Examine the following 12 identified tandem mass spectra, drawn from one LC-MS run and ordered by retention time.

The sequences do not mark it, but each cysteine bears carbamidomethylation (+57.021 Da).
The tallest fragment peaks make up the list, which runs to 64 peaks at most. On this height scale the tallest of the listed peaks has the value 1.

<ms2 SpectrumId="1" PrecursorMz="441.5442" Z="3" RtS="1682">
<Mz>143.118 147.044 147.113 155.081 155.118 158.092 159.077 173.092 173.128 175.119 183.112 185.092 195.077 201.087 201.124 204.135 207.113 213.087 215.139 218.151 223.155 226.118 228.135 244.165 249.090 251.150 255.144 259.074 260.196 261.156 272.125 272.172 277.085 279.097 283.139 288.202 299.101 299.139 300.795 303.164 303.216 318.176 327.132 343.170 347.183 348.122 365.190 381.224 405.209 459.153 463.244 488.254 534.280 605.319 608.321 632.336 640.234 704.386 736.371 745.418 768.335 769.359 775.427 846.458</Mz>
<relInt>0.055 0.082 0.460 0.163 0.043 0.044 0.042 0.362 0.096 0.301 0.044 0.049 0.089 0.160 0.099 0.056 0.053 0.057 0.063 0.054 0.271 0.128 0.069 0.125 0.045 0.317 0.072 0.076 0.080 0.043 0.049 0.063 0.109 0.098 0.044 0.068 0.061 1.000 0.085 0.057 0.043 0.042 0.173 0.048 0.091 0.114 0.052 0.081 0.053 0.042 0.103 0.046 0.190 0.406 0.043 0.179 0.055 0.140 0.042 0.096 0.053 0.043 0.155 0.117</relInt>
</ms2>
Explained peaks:
  175.119 y1
  303.216 y2
  463.244 y3
  534.280 y4
  605.319 y5
  303.164 y5++
  704.386 y6
  775.427 y7
  846.458 y8
  488.254 y9++
  201.087 b2
  348.122 b3
  158.092 y1-NH3
  459.153 b4-H2O
  173.092 a2
  272.125 int. EAA
Match: AEM[Oxidation]EAAVAACKR
How sure: confident, 99%
Could also be: nothing close
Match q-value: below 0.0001
Precursor neutral mass: 1321.611 Da
Probably co-isolated: HLNLSGNK (2+, m/z 441.74): y1 147.113, b2 251.150, y2 261.156, y3 318.176, y4 405.209, y6 632.336, b7 736.371, y7 745.418

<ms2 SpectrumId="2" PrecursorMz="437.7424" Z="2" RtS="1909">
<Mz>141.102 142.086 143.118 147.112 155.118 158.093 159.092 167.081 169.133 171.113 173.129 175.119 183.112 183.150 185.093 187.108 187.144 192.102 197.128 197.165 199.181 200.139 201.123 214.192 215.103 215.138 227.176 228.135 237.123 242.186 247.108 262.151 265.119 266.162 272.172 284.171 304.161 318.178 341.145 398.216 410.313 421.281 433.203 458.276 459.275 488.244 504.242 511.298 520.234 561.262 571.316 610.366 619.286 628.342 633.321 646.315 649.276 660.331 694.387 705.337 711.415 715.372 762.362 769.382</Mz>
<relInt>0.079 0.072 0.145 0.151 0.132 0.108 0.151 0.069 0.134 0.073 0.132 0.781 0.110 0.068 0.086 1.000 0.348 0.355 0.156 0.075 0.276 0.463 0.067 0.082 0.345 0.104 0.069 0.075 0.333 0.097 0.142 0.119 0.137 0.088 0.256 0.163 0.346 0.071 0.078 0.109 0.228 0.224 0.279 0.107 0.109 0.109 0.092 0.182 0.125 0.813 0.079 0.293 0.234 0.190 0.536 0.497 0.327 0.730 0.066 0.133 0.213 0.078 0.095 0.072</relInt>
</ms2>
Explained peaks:
  147.112 y1
  284.171 y2
  398.216 y3
  511.298 y4
  610.366 y5
  711.415 y6
  265.119 b2
  266.162 y2-H2O
  694.387 y6-NH3
  247.108 b2-H2O
  237.123 a2
Match: YTVLNHK
How sure: probable, 90%
Could also be: nothing close
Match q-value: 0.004
Precursor neutral mass: 873.470 Da

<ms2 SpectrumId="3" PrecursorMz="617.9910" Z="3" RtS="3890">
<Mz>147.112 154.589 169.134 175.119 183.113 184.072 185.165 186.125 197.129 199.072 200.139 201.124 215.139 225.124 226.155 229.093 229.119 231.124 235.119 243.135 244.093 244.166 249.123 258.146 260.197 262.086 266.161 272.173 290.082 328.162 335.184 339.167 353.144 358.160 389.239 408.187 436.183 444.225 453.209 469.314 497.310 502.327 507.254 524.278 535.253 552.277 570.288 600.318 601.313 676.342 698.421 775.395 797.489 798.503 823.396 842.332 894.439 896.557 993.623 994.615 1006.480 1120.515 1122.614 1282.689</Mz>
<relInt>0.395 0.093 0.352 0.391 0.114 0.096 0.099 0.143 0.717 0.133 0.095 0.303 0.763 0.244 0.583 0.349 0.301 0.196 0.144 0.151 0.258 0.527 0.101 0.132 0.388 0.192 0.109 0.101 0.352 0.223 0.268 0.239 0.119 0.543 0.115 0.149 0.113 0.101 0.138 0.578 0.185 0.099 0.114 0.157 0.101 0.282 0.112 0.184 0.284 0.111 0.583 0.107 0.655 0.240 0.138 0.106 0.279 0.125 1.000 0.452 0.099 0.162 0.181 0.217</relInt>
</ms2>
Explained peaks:
  147.112 y1
  244.166 y2
  469.314 y4
  698.421 y6
  797.489 y7
  896.557 y8
  497.310 y9++
  1282.689 y11
  243.135 b2
  570.288 b5
  226.155 y2-H2O
  225.124 b2-H2O
  339.167 b3-H2O
  453.209 b4-H2O
  552.277 b5-H2O
  842.332 b7-NH3
  215.139 a2
  328.162 int. NNV
Match: ELNNVCEPVVTQPKPK
How sure: confident, 99%
Could also be: nothing close
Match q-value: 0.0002
Precursor neutral mass: 1850.951 Da

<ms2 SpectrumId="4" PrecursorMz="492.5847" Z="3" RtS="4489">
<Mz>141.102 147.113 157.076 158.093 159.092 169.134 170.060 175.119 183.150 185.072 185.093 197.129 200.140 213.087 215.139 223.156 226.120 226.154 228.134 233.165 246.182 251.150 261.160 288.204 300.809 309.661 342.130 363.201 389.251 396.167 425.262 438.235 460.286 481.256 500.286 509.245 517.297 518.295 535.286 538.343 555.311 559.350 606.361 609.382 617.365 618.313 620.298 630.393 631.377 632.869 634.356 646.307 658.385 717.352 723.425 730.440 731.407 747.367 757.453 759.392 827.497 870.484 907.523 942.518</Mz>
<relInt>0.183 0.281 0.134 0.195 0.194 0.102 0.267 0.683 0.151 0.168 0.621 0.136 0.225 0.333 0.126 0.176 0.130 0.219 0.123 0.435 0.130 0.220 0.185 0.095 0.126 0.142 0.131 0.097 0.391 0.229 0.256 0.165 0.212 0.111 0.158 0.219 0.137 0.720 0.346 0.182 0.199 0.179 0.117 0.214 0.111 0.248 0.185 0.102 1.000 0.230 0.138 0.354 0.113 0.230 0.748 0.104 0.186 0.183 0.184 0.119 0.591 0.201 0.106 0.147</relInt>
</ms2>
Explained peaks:
  175.119 y1
  363.201 y3
  620.298 y5
  717.352 y6
  509.245 b4
  646.307 b5
  759.392 b6
  158.093 y1-NH3
  197.129 a2
  481.256 a4
  618.313 a5
Match: [Gln->pyro-Glu]-QLFHHLPQETSR
How sure: probable, 90%
Could also be: nothing close
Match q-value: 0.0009
Precursor neutral mass: 1474.732 Da
Probably co-isolated: DPPPKDPVIETIR (3+, m/z 492.94): b2 213.087, y2 288.204, y3 389.251, y4 518.295, b5 535.286, y5 631.377, y6 730.440, b7 747.367, y7 827.497, y8 942.518

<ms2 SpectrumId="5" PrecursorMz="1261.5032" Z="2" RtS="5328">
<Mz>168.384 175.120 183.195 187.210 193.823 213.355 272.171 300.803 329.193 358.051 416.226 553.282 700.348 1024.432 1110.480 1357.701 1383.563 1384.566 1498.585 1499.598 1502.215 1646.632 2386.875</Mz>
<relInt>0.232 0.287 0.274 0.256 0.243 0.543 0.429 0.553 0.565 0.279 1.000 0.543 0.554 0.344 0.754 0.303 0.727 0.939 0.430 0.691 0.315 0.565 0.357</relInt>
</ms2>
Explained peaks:
  175.120 y1
  272.171 y2
  329.193 y3
  416.226 y4
  553.282 y5
  700.348 y6
  1110.480 y9
  1383.563 y12
  1498.585 y13
  1384.566 y12 isotope
  1499.598 y13 isotope
Match: NSEDGLNM[Oxidation]FDGTDSCYFHSGPR
How sure: probable, 90%
Could also be: nothing close
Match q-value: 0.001
Precursor neutral mass: 2520.992 Da

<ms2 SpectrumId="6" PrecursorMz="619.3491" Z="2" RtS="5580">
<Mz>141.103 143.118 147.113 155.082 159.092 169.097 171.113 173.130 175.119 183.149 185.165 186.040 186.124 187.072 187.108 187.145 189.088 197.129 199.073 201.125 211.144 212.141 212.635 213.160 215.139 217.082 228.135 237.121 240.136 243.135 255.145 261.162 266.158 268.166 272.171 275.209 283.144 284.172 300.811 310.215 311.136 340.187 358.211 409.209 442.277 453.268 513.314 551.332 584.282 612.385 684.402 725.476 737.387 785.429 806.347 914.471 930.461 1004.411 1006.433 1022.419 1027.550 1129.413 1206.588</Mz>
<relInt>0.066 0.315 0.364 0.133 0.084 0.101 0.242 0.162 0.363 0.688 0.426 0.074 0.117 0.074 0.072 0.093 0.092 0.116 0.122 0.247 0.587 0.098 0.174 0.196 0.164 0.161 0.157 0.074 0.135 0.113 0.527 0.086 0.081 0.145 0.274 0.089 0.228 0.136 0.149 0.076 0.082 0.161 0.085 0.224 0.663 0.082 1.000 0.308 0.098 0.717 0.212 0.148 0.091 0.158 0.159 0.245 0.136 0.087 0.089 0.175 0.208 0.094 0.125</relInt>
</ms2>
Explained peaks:
  147.113 y1
  284.172 y2
  551.332 y5
  785.429 y7
  914.471 y8
  1027.550 y9
  211.144 b2
  453.268 b4
  183.149 a2
  268.166 int. PGI
  340.187 int. PLE
Match: LPLESFPGIHK
How sure: confident, 99%
Could also be: nothing close
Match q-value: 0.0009
Precursor neutral mass: 1236.684 Da

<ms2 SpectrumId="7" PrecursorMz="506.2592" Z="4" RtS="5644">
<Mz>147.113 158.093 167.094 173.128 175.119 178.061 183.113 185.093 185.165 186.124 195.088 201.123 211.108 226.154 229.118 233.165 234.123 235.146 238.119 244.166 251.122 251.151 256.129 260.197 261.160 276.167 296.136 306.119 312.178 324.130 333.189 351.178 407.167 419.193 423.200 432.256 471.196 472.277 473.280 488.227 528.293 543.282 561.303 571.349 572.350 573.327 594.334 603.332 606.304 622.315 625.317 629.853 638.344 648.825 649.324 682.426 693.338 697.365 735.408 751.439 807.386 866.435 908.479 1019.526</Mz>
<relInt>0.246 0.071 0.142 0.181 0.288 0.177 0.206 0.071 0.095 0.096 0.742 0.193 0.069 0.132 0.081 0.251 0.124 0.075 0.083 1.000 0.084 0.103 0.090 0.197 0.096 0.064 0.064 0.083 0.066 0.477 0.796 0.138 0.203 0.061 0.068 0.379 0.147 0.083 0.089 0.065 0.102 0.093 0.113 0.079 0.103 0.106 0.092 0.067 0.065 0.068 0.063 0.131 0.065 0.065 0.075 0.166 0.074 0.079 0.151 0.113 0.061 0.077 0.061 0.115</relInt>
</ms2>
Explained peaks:
  175.119 y1
  276.167 y2
  333.189 y3
  432.256 y4
  561.303 y5
  866.435 y8
  351.178 b3
  693.338 b6
  807.386 b7
  1019.526 b9
  622.315 b11++
  158.093 y1-NH3
  543.282 y5-H2O
  648.825 b12-H2O++
  649.324 b12-NH3++
  186.124 a2
  296.136 int. HSA
Match: NVHINDNVLHSAFEVGTR
How sure: confident, 99%
Could also be: nothing close
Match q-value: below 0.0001
Precursor neutral mass: 2021.008 Da
Probably co-isolated: GHEVTVLKPSAYYVLDPK (4+, m/z 504.78): y1 147.113, b2 195.088, y2 244.166, b3 324.130, b4 423.200, y4 472.277, y5 571.349

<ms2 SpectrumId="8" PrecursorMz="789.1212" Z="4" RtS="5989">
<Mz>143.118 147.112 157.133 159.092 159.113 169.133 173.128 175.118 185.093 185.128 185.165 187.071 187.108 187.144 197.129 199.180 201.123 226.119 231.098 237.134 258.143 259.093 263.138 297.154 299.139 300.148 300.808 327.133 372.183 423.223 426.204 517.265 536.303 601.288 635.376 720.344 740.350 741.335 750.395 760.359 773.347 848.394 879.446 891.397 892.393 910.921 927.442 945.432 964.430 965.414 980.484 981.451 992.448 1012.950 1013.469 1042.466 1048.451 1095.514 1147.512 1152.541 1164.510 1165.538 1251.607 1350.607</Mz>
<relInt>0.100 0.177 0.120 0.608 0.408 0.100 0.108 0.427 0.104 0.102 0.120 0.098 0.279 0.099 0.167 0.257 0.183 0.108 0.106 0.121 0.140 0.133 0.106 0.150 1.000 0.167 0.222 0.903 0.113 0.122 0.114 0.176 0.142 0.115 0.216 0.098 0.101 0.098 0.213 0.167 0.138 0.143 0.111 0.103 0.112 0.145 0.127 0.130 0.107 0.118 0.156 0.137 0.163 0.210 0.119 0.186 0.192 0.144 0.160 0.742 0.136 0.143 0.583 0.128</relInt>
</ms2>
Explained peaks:
  175.118 y1
  517.265 y4
  760.359 y6
  891.397 y7
  992.448 y8
  740.350 y12++
  910.921 y16++
  1012.950 y18++
  187.108 b2
  945.432 b11
  927.442 b11-H2O
  159.113 a2
  159.092 immonium W
  892.393 y7 isotope
Match: SVWGGSVGSAGLAGM[Oxidation]GGVQTEKETMQDLNDR
How sure: probable, 90%
Could also be: nothing close
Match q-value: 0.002
Precursor neutral mass: 3152.456 Da

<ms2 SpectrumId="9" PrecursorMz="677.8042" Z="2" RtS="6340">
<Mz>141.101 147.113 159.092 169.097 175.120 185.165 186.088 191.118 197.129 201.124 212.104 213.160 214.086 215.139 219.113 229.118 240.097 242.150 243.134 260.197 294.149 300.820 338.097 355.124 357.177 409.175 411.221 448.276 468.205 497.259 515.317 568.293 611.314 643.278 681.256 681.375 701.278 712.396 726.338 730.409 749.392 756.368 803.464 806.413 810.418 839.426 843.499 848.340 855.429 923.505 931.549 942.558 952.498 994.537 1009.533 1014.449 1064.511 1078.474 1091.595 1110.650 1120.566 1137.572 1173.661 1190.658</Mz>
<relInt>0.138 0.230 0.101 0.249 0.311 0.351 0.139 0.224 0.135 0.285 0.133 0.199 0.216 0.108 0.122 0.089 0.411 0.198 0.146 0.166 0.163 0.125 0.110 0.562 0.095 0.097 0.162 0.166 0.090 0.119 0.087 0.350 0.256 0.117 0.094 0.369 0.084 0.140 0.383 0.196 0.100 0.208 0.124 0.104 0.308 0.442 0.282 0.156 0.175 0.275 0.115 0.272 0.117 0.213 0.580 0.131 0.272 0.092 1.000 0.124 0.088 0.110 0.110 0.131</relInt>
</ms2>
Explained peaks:
  147.113 y1
  294.149 y2
  409.175 y3
  701.278 y5
  848.340 y6
  213.160 b2
  185.165 a2
Match: VLFM[Oxidation]FYEDM[Oxidation]K
How sure: probable, 90%
Could also be: nothing close
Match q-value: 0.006
Precursor neutral mass: 1353.594 Da
Probably co-isolated: KISSVQSIVPALEIANAHR (3+, m/z 678.39): y1 175.120, y4 497.259, b5 515.317, y5 568.293, y6 681.375, b7 730.409, y7 810.418, y8 923.505, b9 942.558, y9 994.537, y10 1091.595, b11 1110.650, y11 1190.658

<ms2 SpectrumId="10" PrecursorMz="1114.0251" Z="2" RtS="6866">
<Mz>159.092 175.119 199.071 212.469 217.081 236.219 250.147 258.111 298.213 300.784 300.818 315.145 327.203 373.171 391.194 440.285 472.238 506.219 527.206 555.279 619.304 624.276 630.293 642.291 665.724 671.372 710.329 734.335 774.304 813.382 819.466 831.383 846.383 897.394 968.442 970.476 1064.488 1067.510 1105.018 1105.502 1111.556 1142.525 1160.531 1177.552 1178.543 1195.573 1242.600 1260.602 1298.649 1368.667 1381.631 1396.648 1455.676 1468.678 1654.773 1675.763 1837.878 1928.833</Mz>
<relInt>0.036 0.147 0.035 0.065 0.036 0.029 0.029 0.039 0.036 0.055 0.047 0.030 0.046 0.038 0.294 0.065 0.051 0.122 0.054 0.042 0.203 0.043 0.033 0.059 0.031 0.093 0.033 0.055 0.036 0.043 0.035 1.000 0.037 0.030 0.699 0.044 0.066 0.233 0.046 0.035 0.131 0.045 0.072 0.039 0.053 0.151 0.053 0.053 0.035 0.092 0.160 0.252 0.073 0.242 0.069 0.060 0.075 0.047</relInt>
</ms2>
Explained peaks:
  175.119 y1
  391.194 y3
  506.219 y4
  619.304 y5
  734.335 y6
  831.383 y7
  968.442 y8
  1067.510 y9
  1195.573 y10
  1381.631 y11
  1468.678 y12
  1654.773 y13
  1064.488 y18++
  472.238 b5
  846.383 b8
  1160.531 b10
  1396.648 b12
  813.382 y7-H2O
  1177.552 y10-H2O
  1178.543 y10-NH3
  555.279 b6-H2O
  1142.525 b10-H2O
  1368.667 a12
  1105.018 prec-H2O++
  1105.502 prec-NH3++
  199.071 int. DT-H2O
  217.081 int. DT
  315.145 int. WQ
  373.171 int. SLGD
  159.092 immonium W
Match: VSLGDTWSWQVHPDIDSER
How sure: confident, 99%
Could also be: nothing close
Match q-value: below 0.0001
Precursor neutral mass: 2226.036 Da

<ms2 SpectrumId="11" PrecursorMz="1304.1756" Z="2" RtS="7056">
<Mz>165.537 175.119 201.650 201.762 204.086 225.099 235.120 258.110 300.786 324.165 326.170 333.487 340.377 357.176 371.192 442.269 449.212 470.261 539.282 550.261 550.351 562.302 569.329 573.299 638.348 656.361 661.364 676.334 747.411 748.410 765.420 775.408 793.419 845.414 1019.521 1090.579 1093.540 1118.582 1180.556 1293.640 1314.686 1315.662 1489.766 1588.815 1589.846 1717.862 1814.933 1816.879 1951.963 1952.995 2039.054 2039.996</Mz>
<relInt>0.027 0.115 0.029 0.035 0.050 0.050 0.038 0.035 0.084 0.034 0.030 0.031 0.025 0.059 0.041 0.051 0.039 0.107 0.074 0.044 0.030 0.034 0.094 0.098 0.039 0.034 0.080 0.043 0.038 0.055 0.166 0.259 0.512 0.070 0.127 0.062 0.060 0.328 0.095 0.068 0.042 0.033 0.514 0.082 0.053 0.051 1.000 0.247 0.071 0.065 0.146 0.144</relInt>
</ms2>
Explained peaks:
  175.119 y1
  573.299 y5
  845.414 y8
  1093.540 y10
  1180.556 y11
  1293.640 y12
  1489.766 y14
  1588.815 y15
  1717.862 y16
  1814.933 y17
  1951.963 y18
  357.176 b4
  470.261 b5
  569.329 b6
  656.361 b7
  793.419 b8
  1019.521 b10
  1118.582 b11
  1314.686 b13
  638.348 b7-H2O
  775.408 b8-H2O
  442.269 a5
  765.420 a8
  225.099 int. SH
  235.120 int. HP
  258.110 int. GEA
  324.165 int. VSH
  326.170 int. PEV
  371.192 int. GEAL
Match: VGEALVSHPEVPVISFTGSQPTAER
How sure: confident, 99%
Could also be: nothing close
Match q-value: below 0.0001
Precursor neutral mass: 2606.337 Da

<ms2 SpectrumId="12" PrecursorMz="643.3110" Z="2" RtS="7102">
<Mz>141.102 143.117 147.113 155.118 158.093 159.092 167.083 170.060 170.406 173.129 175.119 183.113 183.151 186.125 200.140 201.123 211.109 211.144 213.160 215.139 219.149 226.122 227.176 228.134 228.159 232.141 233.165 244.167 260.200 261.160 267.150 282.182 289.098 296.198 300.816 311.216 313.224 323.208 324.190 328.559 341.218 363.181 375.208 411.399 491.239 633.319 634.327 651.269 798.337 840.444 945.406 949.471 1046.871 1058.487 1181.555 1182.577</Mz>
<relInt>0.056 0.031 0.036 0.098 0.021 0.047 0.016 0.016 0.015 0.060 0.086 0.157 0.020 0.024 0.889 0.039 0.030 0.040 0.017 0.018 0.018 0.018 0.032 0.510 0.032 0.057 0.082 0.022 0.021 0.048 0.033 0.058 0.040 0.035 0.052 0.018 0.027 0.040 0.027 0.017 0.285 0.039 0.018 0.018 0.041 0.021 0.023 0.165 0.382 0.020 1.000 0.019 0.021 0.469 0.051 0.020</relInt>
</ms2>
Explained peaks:
  175.119 y1
  232.141 y2
  363.181 y3
  491.239 y4
  651.269 y5
  798.337 y6
  945.406 y7
  1058.487 y8
  228.134 b2
  341.218 b3
  158.093 y1-NH3
  211.109 b2-NH3
  323.208 b3-H2O
  324.190 b3-NH3
  200.140 a2
  313.224 a3
  227.176 int. LI
  233.165 int. IF-CO
  261.160 int. IF
  289.098 int. CQ
Match: NLIFFCQMGR
How sure: confident, 99%
Could also be: nothing close
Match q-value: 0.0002
Precursor neutral mass: 1284.607 Da

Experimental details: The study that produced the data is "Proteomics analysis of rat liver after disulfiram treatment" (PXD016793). Sampled organism(s): Rattus norvegicus. Experimental condition: strain: Sprague-Dawley; material: liver; treatment: none (standard diet alone); dose: 0 mg/kg body weight; medium: standard diet; time: 12 weeks. The peptides come from proteins digested with trypsin. Acquisition details: instrument Q Exactive, fragmentation HCD.